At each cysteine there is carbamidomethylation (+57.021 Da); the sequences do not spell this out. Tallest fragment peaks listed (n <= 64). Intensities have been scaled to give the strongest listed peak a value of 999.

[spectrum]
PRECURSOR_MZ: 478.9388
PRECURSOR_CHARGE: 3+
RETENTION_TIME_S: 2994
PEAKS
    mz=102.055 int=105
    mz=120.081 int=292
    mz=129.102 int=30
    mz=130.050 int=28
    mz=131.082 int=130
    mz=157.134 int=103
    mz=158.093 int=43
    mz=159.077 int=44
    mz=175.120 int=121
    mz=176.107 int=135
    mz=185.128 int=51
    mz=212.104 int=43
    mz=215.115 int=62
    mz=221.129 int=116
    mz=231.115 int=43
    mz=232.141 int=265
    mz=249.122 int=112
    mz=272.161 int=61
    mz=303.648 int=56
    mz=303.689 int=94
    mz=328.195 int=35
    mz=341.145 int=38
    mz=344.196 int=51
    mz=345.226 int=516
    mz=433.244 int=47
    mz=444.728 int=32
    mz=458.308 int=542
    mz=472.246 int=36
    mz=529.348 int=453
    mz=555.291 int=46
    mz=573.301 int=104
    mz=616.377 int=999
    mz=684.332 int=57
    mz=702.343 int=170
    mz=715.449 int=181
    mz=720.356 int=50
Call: FTLAGTEVSALLGR, 99%
Chemical formula: C64H107N17O20
Mass error: +4.7 ppm
Bonds covered: 9 of 13
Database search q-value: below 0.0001
Peak identities: y6 616.377; y4 458.308; y3 345.226; y5 529.348; Imm-F 120.081; y2 232.141; y7 715.449; b7-H2O 702.343; internal GT-CO 131.082; y1 175.120; a2 221.129; b2 249.122; Imm-E 102.055; b6-H2O 573.301; internal LA-CO 157.134; y2-NH3 215.115; internal SAL 272.161; internal LA 185.128; b3-H2O 344.196; b7 720.356; b4 433.244; internal GT 159.077; y1-NH3 158.093; b2-H2O 231.115; y3-NH3 328.195

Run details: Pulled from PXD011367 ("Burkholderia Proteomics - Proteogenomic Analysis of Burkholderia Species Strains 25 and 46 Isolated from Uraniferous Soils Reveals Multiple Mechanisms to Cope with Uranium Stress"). Sample species: Burkholderia sp. H5.7(2011). Two Burkholderia strains isolated from uranium-contaminated soil were grown in microcosms with or without uranyl nitrate to study how they cope with uranium stress. Cell proteomes from treated and untreated cultures at day 1, the time of maximum uranium depletion, were compared by label-free shotgun proteomics alongside genome sequencing. enzyme=trypsin. The measurements were made on Q Exactive.